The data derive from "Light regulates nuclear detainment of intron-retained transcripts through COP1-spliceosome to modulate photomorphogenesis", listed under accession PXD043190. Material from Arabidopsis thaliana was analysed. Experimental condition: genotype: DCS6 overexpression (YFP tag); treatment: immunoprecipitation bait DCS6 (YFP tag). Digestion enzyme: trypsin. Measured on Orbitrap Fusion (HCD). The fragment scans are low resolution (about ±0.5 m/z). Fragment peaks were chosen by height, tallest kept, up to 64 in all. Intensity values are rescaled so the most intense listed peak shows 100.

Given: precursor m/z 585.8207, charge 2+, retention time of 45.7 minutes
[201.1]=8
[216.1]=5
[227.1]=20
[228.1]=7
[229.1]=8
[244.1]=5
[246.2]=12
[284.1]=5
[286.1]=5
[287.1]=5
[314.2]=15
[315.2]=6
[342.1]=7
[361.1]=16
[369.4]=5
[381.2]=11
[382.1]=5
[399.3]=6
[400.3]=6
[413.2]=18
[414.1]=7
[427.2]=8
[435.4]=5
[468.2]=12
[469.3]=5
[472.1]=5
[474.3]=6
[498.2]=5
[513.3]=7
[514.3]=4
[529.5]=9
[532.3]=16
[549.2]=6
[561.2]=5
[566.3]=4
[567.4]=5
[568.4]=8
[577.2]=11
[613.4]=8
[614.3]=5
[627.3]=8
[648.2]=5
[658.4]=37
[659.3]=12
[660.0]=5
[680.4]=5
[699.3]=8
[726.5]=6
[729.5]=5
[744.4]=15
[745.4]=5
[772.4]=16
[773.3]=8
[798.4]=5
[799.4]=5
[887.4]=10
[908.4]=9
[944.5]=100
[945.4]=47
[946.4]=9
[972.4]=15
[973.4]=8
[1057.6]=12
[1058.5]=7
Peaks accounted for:
| m/z | ion |
|---|---|
| 227.1 | b2 |
| 229.1 | y2-NH3 |
| 246.2 | y2 |
| 284.1 | b3 |
| 361.1 | y3 |
| 381.2 | b4-H2O |
| 399.3 | b4 |
| 474.3 | y4 |
| 513.3 | b5 |
| 529.5 | y10^2 |
| 561.2 | y5 |
| 658.4 | y6 |
| 659.3 | y6 isotope |
| 680.4 | b7-NH3 |
| 772.4 | y7 |
| 773.3 | y7 isotope |
| 887.4 | y8 |
| 908.4 | b9-NH3 |
| 944.5 | y9 |
| 945.4 | y9 isotope |
| 1057.6 | y10 |
| 1058.5 | y10 isotope |
Candidates:
1. LLGDNPSIDVK (confident)
Formula: C51H87N13O18; Calculated mass: 1169.6292 Da; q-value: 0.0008; Neutral mass: 1169.627 Da; Order not fixed by the main ion series: V10-K11